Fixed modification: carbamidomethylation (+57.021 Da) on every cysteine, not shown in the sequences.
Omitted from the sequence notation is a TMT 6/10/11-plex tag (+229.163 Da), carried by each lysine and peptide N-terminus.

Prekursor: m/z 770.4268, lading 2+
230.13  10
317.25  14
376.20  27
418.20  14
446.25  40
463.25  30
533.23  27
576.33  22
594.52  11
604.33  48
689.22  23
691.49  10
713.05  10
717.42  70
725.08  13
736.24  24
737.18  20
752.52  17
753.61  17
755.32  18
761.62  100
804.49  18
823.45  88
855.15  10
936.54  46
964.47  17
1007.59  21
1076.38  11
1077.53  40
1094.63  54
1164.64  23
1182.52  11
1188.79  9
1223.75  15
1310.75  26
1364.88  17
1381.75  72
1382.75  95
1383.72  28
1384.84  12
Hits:
- SESALSCLSK (confidence 0.99)
Mods: only the fixed ones; Chemical formula: C59[13C]8H116N14[15N]2O22S; Error: +0.7 ppm; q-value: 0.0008; Observed mass: 1538.839 Da
What each peak is: b1 (317.25) | y1 (376.20) | a2 (418.20) | b2 (446.25) | y2 (463.25) | b3 (533.23) | y3 or a4 (576.33) | b4 (604.33) | b5 (717.42) | precursor-H2O++ (761.62) | b6 (804.49) | y5 (823.45) | y6 (936.54) | b7 (964.47) | y7 (1007.59) | b8 (1077.53) | y8 (1094.63) | b9 (1164.64) | y9 (1223.75)

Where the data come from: The biological source of the sample is Homo sapiens. Digested with trypsin. Instrument: Orbitrap Fusion; fragmentation: CID. Expect fragment mass errors of up to 0.5 m/z.